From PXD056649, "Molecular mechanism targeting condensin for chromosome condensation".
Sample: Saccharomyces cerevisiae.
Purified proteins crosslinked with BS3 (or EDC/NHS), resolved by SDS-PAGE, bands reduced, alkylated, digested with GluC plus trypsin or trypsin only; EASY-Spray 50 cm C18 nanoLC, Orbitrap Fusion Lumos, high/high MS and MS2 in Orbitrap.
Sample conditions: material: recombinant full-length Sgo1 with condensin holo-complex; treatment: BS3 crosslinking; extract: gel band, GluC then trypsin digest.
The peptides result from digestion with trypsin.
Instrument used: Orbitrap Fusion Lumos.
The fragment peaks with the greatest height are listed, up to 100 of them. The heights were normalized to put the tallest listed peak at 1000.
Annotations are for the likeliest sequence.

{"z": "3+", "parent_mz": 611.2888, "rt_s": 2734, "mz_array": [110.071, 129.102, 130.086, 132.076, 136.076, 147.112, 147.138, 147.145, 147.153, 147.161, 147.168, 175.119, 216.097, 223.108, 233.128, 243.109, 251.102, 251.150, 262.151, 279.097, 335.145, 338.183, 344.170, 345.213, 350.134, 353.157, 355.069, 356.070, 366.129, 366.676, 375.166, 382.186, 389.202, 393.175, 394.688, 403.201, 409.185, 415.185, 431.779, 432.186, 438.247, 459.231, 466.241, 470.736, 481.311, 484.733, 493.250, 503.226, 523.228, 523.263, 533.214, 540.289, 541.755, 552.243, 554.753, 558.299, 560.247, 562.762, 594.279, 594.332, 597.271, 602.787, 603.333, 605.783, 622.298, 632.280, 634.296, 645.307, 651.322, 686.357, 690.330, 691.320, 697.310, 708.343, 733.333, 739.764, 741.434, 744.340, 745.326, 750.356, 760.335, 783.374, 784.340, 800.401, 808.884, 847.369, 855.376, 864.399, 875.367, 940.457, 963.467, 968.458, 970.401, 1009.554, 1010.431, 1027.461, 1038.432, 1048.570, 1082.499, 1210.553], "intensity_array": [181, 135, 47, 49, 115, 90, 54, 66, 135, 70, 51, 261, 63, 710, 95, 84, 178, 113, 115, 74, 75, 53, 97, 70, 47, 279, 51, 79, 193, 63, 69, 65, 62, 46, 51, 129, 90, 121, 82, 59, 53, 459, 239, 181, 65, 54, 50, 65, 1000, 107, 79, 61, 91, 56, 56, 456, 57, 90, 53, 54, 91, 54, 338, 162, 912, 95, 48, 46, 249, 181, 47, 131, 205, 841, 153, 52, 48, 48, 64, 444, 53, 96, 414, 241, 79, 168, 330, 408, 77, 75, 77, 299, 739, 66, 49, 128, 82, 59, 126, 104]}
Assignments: 175.119 -> y1, 262.151 -> y2, 409.185 -> y3, 523.228 -> y4, 622.298 -> y5, 750.356 -> y6, 864.399 -> y7, 1027.461 -> y8, 562.762 -> y9^2, 808.884 -> y14^2, 216.097 -> b2, 353.157 -> b3, 466.241 -> b4, 523.263 -> b5, 651.322 -> b6, 708.343 -> b7, 403.201 -> b8^2, 968.458 -> b9, 484.733 -> b9^2, 1082.499 -> b10, 541.755 -> b10^2, 1210.553 -> b11, 605.783 -> b11^2, 459.231 -> y4-CH4SO, 558.299 -> y5-CH4SO, 686.357 -> y6-CH4SO, 733.333 -> y6-NH3, 366.676 -> y6-H2O^2, 800.401 -> y7-CH4SO, 847.369 -> y7-NH3, 963.467 -> y8-CH4SO, 1010.431 -> y8-NH3, 335.145 -> b3-H2O, 634.296 -> b6-NH3, 690.330 -> b7-H2O, 691.320 -> b7-NH3, 394.688 -> b8-NH3^2, 597.271 -> b11-NH3^2, 438.247 -> a4, 940.457 -> a9, 243.109 -> int(NQ), 251.150 -> int(HI), 375.166 -> int(PYN), 432.186 -> int(GPYN), 503.226 -> int(PYNQ), 110.071 -> immonium H, 136.076 -> immonium Y
Match: SQHIGQGPYNQVNM(+15.99)SR
Chance of being right: 99%
Modified residues: oxidation on M14 | Molecular formula: C75H118N26O26S | Bond coverage: 14 of 15